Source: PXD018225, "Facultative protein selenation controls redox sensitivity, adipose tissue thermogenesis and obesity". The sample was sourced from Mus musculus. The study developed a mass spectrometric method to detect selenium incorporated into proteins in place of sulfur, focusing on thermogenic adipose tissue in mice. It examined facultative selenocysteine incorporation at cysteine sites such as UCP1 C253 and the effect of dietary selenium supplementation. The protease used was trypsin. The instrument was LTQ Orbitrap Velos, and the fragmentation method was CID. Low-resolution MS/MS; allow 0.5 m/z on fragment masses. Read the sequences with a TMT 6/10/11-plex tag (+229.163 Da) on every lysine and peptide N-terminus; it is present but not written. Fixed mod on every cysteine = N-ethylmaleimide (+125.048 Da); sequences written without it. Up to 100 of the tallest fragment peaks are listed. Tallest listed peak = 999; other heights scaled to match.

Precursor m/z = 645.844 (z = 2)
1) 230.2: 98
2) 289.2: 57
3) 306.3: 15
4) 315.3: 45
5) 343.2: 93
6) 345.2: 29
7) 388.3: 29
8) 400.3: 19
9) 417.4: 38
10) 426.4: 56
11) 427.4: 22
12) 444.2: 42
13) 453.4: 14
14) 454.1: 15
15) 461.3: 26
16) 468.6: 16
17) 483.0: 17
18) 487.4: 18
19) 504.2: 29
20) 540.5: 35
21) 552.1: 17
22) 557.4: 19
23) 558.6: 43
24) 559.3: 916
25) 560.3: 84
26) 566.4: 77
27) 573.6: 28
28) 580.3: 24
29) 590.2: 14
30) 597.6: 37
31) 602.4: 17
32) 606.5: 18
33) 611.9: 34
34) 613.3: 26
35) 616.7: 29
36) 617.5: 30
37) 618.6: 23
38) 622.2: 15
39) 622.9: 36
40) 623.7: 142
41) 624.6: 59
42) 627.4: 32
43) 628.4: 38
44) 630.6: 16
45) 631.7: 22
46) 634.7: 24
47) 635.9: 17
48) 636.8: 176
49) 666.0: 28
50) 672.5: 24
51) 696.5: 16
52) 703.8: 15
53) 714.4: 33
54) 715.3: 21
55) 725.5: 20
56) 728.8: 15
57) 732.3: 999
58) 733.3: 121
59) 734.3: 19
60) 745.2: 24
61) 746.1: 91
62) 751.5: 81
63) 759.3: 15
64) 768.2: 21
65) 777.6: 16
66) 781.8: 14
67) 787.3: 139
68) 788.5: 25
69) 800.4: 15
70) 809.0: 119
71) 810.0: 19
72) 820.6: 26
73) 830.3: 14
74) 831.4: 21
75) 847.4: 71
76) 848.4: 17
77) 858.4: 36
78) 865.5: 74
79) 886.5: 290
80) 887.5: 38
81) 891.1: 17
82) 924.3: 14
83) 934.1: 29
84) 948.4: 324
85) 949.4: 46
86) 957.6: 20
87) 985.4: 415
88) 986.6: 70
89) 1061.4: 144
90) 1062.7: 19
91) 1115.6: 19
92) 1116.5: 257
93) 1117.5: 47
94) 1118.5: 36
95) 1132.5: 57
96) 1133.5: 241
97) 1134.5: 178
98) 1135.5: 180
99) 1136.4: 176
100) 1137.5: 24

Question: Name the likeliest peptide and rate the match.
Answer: LTDCVVMR
Confidence in the match: 99%

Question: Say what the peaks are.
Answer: 315.3 a1; 343.2 b1; 388.3 y3-NH3; 426.4 b2-H2O; 427.4 b2-H2O 13C; 444.2 b2; 504.2 y4; 559.3 b3; 560.3 b3 13C; 636.8 prec-H2O²⁺; 732.3 y5; 733.3 y5 13C; 787.3 b4; 788.5 b4 13C; 847.4 y6; 848.4 y6 13C; 858.4 a5; 886.5 b5; 887.5 b5 13C; 948.4 y7; 949.4 y7 13C; 985.4 b6; 986.6 b6 13C; 1116.5 b7; 1117.5 b7 13C

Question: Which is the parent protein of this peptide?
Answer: Heterogeneous nuclear ribonucleoprotein A1 (Hnrnpa1, P49312), residues 40 to 47; it is shared, with other genes numbering 3.